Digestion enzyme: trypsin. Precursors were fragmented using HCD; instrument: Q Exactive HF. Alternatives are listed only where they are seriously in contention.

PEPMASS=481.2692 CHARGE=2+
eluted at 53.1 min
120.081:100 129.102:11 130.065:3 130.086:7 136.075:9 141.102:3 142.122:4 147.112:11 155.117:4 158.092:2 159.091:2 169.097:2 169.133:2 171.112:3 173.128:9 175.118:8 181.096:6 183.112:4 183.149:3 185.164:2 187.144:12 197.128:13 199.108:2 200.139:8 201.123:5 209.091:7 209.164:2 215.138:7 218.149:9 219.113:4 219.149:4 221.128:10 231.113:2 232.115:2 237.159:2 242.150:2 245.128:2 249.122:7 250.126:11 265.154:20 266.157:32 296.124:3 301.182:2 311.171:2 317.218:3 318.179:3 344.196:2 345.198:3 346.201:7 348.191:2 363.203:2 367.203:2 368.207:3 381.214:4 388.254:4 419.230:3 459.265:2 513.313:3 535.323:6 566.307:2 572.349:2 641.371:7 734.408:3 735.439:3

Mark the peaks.
imm F (120.081) | y1-18 (129.102) | y1-17 (130.086) | y1 (147.112) | a2 (199.108) | y2-18 (200.139) | y2-17 (201.123) | b2-18 (209.091) | y2 (218.149) | int AVA (242.150) | b3-18 (296.124) | y3 (317.218) | int FAV (318.179) | int SLF (348.191) | y4 (388.254) | int SLFA (419.230) | y5 (535.323) | y7 (735.439)

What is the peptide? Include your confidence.
EPSLFAVAK - 99%

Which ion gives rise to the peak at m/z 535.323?
m/z 535.323 is identified as y5, representing the last 5 residues (FAVAK), charge 1+.

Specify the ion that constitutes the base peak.
The identity of the m/z 120.081 peak is imm F: the immonium ion of phenylalanine.